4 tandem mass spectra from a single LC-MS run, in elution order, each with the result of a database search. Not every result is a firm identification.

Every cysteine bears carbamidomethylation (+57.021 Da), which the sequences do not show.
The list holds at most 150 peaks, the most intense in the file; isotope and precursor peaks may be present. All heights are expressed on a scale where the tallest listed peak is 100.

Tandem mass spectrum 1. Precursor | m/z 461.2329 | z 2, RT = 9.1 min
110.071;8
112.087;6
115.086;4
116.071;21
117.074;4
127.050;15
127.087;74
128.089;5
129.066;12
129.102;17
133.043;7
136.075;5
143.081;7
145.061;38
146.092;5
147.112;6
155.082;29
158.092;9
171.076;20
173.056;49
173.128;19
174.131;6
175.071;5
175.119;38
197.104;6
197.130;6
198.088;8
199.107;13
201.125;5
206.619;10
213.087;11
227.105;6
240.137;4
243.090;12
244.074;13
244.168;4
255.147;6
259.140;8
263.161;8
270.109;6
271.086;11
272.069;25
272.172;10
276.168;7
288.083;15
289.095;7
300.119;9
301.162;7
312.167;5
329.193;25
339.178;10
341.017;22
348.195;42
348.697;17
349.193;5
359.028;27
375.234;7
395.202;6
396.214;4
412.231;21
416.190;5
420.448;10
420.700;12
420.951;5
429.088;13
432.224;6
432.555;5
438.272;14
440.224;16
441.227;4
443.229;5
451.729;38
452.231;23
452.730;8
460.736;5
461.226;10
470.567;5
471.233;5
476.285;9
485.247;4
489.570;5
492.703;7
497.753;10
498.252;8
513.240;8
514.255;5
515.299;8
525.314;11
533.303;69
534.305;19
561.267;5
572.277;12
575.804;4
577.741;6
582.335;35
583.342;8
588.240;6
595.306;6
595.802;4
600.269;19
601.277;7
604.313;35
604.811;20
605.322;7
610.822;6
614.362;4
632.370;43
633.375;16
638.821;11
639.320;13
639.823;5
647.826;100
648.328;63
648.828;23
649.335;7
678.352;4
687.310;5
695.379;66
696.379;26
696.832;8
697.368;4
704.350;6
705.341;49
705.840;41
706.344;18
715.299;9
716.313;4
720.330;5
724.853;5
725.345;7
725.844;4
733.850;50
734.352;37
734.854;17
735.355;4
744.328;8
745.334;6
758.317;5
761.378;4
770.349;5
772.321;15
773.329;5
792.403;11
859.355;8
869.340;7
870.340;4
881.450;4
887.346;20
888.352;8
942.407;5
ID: QCVGTVTR with an M+1 precursor, probability 0.99
Formula: C36H65N13O13S
Intensity explained: 18%
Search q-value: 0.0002
Fragment annotation: {"175.119": "y1", "276.168": "y2", "375.234": "y3", "476.285": "y4", "533.303": "y5", "632.370": "y6", "792.403": "y7", "289.095": "b2", "158.092": "y1-17", "259.140": "y2-17", "515.299": "y5-18", "614.362": "y6-18", "271.086": "b2-18", "272.069": "b2-17", "451.729": "precursor-18^2+", "460.736": "precursor^2+", "112.087": "Imm-R-17", "133.043": "Imm-C(cam)", "452.231": "precursor-18^2+ 13C", "452.730": "precursor-18^2+ 13C2", "534.305": "y5 13C", "633.375": "y6 13C"}

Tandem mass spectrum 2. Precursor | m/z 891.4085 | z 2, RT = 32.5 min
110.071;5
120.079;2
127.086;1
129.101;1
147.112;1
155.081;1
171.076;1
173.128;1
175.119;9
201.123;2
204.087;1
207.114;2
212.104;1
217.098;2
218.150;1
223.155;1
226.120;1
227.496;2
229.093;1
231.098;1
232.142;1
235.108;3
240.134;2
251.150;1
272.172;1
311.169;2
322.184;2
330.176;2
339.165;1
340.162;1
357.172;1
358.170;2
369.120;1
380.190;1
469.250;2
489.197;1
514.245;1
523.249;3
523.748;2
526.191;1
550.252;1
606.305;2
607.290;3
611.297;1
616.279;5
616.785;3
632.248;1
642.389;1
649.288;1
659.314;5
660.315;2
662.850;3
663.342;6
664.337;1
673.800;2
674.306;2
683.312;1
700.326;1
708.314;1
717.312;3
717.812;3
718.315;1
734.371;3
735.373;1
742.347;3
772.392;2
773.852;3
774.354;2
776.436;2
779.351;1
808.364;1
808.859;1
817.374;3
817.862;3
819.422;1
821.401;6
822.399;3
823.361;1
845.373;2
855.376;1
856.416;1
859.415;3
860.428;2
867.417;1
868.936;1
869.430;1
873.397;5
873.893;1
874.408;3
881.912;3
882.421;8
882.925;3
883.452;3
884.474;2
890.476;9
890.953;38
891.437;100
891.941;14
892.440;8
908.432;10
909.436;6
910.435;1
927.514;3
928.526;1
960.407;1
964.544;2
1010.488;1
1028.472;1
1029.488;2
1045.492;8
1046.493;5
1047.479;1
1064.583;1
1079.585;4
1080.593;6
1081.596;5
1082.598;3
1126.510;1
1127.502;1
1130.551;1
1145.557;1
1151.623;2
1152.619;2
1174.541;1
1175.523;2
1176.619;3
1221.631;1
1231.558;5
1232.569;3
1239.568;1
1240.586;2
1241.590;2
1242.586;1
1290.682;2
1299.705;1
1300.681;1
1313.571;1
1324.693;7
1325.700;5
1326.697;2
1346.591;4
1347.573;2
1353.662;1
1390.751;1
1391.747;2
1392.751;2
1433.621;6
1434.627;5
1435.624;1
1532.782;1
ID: FSLSDGEHSSAGHFFR with an M+1 precursor, probability 0.99
Formula: C79H109N23O25
Intensity explained: 33%
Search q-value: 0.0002
Organism: Bos taurus
Fragment annotation: {"175.119": "y1", "322.184": "y2", "469.250": "y3", "606.305": "y4", "663.342": "y5", "734.371": "y6", "821.401": "y7", "908.432": "y8", "1045.492": "y9", "523.249": "y9^2+", "1174.541": "y10", "1231.558": "y11", "616.279": "y11^2+", "1346.591": "y12", "673.800": "y12^2+", "1433.621": "y13", "717.312": "y13^2+", "773.852": "y14^2+", "817.374": "y15^2+", "235.108": "b2", "550.252": "b5", "960.407": "b9", "1028.472": "y9-17", "514.245": "y9-18^2+", "607.290": "y11-18^2+", "708.314": "y13-18^2+", "808.364": "y15-18^2+", "217.098": "b2-18", "330.176": "b3-18", "855.376": "b8-18", "207.114": "a2", "881.912": "precursor-18^2+", "173.128": "internal SL-28", "201.123": "internal SL", "110.071": "Imm-H", "120.079": "Imm-F", "523.748": "y9^2+ 13C", "616.785": "y11^2+ 13C", "674.306": "y12^2+ 13C", "717.812": "y13^2+ 13C", "718.315": "y13^2+ 13C2", "735.373": "y6 13C", "774.354": "y14^2+ 13C", "808.859": "y15-18^2+ 13C", "822.399": "y7 13C", "882.421": "precursor-18^2+ 13C", "882.925": "precursor-18^2+ 13C2", "909.436": "y8 13C", "910.435": "y8 13C2", "1046.493": "y9 13C", "1232.569": "y11 13C", "1434.627": "y13 13C", "1435.624": "y13 13C2"}

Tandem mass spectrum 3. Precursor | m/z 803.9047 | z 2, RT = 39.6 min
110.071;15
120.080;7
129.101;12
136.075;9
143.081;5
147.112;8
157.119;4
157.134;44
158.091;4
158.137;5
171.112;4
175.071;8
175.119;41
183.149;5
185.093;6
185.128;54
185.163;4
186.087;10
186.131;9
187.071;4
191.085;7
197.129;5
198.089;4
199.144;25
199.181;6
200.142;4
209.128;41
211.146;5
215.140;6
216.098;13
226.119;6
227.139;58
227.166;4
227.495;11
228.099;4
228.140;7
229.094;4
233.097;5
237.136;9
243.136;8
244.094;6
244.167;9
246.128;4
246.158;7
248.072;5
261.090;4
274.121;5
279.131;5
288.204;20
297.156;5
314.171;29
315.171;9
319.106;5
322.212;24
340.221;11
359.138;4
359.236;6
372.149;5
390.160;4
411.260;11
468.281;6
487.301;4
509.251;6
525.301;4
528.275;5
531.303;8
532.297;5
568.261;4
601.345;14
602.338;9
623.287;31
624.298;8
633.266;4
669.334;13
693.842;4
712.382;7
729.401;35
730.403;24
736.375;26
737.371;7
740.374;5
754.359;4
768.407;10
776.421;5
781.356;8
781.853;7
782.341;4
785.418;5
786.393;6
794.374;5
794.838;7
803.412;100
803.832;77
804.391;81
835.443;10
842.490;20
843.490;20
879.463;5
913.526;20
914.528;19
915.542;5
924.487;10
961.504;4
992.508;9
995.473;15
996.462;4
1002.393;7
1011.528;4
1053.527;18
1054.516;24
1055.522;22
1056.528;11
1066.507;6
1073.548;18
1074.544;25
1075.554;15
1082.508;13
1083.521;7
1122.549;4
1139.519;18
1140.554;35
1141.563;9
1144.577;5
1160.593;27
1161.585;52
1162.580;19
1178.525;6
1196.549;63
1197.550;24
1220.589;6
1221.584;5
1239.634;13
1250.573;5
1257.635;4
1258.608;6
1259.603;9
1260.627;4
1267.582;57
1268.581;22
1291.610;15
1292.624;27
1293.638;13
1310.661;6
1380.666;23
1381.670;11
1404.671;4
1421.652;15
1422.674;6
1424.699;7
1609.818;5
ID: (+26.02)-ISIAGGSCVIGGGYGGR, probability 0.85 / none of these, probability 0.15
Precursor mass error: +0.9 ppm
Intensity explained: 28%
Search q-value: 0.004
Fragment annotation: {"175.119": "y1", "509.251": "y5", "623.287": "y7", "736.375": "y8", "835.443": "y9", "995.473": "y10", "1082.508": "y11", "1139.519": "y12", "1196.549": "y13", "1267.582": "y14", "1380.666": "y15", "227.139": "b2", "340.221": "b3", "411.260": "b4", "468.281": "b5", "525.301": "b6", "158.091": "y1-17", "1178.525": "y13-18", "1250.573": "y14-17", "209.128": "b2-18", "322.212": "b3-18", "754.359": "b8-18", "199.144": "a2", "186.087": "internal AGG", "136.075": "Imm-Y", "1197.550": "y13 13C", "1268.581": "y14 13C", "1381.670": "y15 13C"}

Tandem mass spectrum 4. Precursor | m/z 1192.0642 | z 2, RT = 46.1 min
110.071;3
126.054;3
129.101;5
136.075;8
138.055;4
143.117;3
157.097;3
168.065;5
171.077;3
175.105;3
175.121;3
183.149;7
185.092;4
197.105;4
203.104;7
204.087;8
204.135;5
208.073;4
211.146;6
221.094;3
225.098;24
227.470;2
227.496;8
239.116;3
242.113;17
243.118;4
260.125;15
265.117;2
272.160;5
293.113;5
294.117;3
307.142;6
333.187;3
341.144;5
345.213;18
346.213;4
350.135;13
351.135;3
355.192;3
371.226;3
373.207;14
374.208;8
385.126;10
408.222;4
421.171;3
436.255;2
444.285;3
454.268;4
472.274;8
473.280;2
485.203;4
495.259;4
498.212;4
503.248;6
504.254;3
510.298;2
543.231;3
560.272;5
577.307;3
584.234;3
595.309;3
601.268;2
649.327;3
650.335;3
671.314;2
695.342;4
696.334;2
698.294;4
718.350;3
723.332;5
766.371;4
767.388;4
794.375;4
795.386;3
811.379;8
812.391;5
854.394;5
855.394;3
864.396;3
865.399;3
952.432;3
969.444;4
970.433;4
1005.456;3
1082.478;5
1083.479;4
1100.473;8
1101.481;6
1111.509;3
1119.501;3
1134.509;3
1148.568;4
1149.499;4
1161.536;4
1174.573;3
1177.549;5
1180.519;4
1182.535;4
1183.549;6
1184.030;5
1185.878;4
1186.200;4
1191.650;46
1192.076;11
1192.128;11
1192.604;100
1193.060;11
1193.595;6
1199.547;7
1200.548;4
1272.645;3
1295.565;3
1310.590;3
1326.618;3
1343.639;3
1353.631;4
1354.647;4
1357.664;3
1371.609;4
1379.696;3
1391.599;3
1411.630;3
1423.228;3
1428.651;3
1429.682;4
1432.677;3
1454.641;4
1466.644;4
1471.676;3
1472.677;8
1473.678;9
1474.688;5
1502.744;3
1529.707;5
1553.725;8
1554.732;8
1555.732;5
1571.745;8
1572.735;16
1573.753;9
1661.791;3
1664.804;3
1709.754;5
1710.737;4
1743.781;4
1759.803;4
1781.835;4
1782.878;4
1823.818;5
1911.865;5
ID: TTQETIHQTANQASETFSGFGK, probability 0.25 / none of these, probability 0.75
Fragment annotation: {"204.135": "y2", "408.222": "y4", "495.259": "y5", "1343.639": "y13", "1572.735": "y15", "1709.754": "y16", "203.104": "b2", "811.379": "b7", "1353.631": "b12", "129.101": "y1-18", "854.394": "y8-18", "1326.618": "y13-17", "1554.732": "y15-18", "1082.478": "y20-17^2+", "185.092": "b2-18", "543.231": "b5-18", "794.375": "b7-17", "175.105": "a2", "1183.549": "precursor-17^2+", "110.071": "Imm-H", "855.394": "y8-18 13C", "1555.732": "y15-18 13C"}

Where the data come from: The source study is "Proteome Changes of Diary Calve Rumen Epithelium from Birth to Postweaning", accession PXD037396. The analysed material came from Bos taurus. Sample details: strain: Holstein; material: rumen epithelium. Enzyme used for proteolysis: trypsin. The spectra come from Q Exactive HF, and fragmentation was by HCD.